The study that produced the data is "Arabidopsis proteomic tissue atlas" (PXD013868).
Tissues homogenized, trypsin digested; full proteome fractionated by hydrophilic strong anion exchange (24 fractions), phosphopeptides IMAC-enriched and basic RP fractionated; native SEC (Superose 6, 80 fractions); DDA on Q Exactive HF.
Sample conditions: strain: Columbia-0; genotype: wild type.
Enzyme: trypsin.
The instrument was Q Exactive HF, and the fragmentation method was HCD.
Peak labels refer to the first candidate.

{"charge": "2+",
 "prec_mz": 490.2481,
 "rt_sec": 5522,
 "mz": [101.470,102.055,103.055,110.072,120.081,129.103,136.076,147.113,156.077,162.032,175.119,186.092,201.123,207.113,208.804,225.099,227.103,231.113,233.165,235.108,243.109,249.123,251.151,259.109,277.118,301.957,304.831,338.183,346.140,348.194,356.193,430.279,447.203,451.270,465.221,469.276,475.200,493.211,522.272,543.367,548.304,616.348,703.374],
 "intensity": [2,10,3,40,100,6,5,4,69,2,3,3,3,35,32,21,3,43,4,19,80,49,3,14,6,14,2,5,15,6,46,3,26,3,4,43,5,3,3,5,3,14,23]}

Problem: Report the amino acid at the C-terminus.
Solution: H, histidine.

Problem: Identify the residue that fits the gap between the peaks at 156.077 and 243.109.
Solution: The separation is 87.032, consistent with serine (S) at residue mass 87.032.

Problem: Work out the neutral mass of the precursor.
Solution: A neutral mass of 978.482 Da follows from (m/z − 1.00728) × 2.

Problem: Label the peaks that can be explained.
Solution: a_1 102.06, imm(H) 110.07, imm(F) 120.08, y_1 156.08, internal LS 201.12, internal FS-CO 207.11, y_2-H2O 225.10, internal FS 235.11, y_2 243.11, a_2 249.12, b_2-H2O 259.11, b_2 277.12, y_3-H2O 338.18, b_3-H2O 346.14, internal SFL 348.19, y_3 356.19, y_4-H2O 451.27, y_4 469.28, b_4-H2O 493.21, y_5 616.35, y_6 703.37

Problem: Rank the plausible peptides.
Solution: EFSFLLSH (0.99)

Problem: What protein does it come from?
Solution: Putative acyl-coenzyme A oxidase At3g06690 (At3g06690, P0CZ24), residues 68 to 75; it is shared, with other genes numbering 7.